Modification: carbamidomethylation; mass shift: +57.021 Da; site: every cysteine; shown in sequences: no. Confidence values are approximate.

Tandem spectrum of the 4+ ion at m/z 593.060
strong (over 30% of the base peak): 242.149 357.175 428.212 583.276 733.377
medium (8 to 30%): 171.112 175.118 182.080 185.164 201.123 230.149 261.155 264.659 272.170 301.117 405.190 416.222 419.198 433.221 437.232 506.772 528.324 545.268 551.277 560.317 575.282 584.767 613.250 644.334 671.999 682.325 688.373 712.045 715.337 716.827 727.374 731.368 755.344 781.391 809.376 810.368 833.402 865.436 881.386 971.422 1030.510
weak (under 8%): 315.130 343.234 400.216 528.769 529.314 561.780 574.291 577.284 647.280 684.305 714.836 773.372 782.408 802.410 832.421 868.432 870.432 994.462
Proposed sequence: unknown

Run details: Proteins were subjected to digestion with trypsin. The spectra come from Q Exactive, and fragmentation was by HCD.